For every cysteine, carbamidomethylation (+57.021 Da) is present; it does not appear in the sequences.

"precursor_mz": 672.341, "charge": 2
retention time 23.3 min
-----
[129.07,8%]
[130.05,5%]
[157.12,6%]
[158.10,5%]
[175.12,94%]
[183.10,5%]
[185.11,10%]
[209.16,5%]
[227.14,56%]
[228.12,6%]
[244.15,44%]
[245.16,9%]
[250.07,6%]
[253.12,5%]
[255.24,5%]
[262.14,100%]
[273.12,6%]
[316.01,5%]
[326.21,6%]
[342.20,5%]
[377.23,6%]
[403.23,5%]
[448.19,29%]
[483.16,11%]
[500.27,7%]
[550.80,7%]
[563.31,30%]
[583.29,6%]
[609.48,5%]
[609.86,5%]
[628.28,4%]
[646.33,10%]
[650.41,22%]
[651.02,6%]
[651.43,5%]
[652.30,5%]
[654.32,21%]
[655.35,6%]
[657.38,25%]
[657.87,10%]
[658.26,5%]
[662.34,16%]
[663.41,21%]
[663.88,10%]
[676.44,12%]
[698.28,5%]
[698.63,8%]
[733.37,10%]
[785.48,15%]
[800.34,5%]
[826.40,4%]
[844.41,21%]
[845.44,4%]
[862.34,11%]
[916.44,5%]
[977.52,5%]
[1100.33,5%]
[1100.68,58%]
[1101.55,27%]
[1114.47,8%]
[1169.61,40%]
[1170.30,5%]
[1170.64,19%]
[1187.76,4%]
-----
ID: SRPSMSPTPLDR - high, 99%
Formula: C55H94N18O19S | Backbone bonds with an ion: 7 of 11 | Protein's organism: Mus musculus | Peptide ends: one end was not made by the enzyme
Matched peaks:
157.12: y1-18
175.12: y1
227.14: b2-17
244.15: b2
273.12: y2-17
403.23: y3
500.27: y4
550.80: y10^2
583.29: y5-18
628.28: b6-18
646.33: b6
663.41: p-18^2
785.48: y7
826.40: b8-18
844.41: b8
845.44: b8 iso1
916.44: y8
1100.68: y10
1101.55: y10 iso1
1169.61: b11

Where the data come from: The specimen is from Mus musculus. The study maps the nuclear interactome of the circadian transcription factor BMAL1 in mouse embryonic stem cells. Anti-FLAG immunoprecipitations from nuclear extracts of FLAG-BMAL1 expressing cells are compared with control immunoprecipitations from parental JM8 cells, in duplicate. Sample details: strain: embryonic stem cells; material: nuclear extract; genotype: FLAG-BMAL1 expressing; treatment: anti-FLAG immunoprecipitation; extract: anti-FLAG pull-down, on-bead tryptic digest. The proteins had been digested by trypsin. Acquisition details: instrument LTQ Orbitrap, fragmentation HCD. Fragments were measured at unit resolution, so match them within 0.5 m/z.